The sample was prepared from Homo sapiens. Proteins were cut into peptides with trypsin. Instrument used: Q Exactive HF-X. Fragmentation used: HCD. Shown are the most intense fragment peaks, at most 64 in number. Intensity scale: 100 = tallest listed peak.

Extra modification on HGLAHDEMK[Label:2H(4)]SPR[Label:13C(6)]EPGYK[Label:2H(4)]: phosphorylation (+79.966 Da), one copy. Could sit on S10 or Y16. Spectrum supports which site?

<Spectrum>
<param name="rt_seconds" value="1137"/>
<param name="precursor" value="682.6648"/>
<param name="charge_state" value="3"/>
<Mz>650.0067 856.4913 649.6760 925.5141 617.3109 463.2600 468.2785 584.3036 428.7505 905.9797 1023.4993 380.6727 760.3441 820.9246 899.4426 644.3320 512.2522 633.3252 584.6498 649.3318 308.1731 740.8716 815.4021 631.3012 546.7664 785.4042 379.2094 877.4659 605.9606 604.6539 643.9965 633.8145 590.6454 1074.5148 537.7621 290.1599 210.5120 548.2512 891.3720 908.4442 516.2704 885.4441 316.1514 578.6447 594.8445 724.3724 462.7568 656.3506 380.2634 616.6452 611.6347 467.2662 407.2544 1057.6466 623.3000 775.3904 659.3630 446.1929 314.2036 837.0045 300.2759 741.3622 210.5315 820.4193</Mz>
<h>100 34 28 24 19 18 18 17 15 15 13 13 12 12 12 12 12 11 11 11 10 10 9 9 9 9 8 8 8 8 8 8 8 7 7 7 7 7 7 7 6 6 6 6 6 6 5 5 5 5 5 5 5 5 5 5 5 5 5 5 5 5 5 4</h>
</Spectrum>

It is S10, and not Y16, that fits y7^2 at 428.7505, y4 at 468.2785 and y7 at 856.4913. It is on S10, making the peptide HGLAHDEMK[Label:2H(4)]S[Phospho]PR[Label:13C(6)]EPGYK[Label:2H(4)].

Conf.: confident
Labelled peaks:
b3-H2O: 290.1599
b3: 308.1731
y2: 314.2036
b6^2: 316.1514
b4: 379.2094
b7^2: 380.6727
y7^2: 428.7505
b8^2: 446.1929
y8-H3PO4^2: 463.2600
y4: 468.2785
b9^2: 512.2522
b5: 516.2704
b10-H3PO4^2: 546.7664
y10-H3PO4^2: 594.8445
b6: 631.3012
parent-H3PO4^3: 650.0067
y11-H3PO4^2: 659.3630
b13-H3PO4^2: 740.8716
b7: 760.3441
y13-H3PO4^2: 785.4042
y14-H3PO4^2: 820.9246
y7: 856.4913
y15-H3PO4^2: 877.4659
b8: 891.3720
b16-H3PO4^2: 899.4426
y16-H3PO4^2: 905.9797
y8-H3PO4: 925.5141
b9: 1023.4993
y9-H3PO4: 1057.6466